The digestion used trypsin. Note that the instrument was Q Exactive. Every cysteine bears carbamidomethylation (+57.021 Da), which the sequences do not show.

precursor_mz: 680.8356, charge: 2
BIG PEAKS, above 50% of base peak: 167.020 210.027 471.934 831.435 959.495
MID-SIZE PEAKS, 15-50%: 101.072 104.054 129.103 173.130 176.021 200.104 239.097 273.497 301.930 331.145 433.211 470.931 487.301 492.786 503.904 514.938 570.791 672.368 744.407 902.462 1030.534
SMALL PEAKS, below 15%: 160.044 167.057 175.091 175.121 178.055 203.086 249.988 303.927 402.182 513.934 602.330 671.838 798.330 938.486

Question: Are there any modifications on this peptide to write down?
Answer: No, there is none to report.

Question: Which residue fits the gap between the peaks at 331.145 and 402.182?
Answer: Delta = 71.037; match: alanine (A) (residue mass 71.037).

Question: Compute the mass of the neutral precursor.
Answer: 1359.657 Da, which is the difference m/z − 1.00728 multiplied by 2.

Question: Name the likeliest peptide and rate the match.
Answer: MAQAGASAADVVNR
Confidence: 99%

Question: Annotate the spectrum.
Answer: 101.072 [immonium Q] | 104.054 [immonium M] | 175.091 [a2] | 175.121 [y1] | 200.104 [int(AGA)] | 203.086 [b2] | 331.145 [b3] | 402.182 [b4] | 487.301 [y4] | 570.791 [y12-H2O^2] | 602.330 [y5] | 671.838 [precursor-H2O^2] | 744.407 [y7] | 831.435 [y8] | 902.462 [y9] | 959.495 [y10] | 1030.534 [y11]

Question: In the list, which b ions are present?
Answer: b2, b3 and b4.

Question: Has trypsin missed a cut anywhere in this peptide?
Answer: No, none.

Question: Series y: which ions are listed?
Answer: y1, y4, y5, y7, y8, y9, y10 and y11.